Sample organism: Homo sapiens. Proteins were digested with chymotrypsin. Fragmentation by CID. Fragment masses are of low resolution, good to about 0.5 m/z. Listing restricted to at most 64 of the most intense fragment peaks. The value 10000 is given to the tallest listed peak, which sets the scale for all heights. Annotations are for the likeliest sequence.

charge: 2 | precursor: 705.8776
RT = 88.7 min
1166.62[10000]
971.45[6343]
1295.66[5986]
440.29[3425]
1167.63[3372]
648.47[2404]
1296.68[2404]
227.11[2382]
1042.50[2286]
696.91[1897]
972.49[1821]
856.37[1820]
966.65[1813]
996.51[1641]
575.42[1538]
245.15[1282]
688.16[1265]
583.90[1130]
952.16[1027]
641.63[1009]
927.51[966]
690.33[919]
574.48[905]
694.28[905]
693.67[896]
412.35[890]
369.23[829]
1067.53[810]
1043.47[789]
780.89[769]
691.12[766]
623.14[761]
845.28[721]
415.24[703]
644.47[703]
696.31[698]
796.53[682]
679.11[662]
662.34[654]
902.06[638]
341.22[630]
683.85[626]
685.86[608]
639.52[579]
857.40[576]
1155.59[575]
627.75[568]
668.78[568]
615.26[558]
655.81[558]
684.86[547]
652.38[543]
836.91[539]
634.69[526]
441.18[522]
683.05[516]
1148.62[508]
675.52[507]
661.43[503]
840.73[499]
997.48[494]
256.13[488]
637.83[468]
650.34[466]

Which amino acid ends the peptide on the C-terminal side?
Residue: proline (P).

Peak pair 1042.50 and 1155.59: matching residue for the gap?
A gap of 113.09 fits leucine or isoleucine (L/I), residue mass 113.08.

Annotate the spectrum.
245.15 (y2 +EP) | 415.24 (y4 +AV) | 615.26 (y6 +TV) | 971.45 (y10) | 1042.50 (y11 +A) | 1155.59 (y12 +L) | 256.13 (b3 +GVV) | 369.23 (b4 +L) | 440.29 (b5 +A) | 652.38 (b7 +PD) | 796.53 (b9 +GS) | 996.51 (b11 +TV) | 1067.53 (b12 +A) | 1166.62 (b13 +V) | 1295.66 (b14 +E) | 227.11 (y2-H2O) | 856.37 (y9-H2O) | 1148.62 (b13-H2O) | 341.22 (a4) | 412.35 (a5) | 696.91 (prec-H2O^2) | 441.18 (b5+i) | 857.40 (y9-H2O+i) | 972.49 (y10+i) | 997.48 (b11+i) | 1043.47 (y11+i) | 1167.63 (b13+i) | 1296.68 (b14+i)

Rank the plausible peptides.
GVVLAPDGSTVAVEP (almost certain, 99%)

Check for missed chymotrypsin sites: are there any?
1 in total, after L4.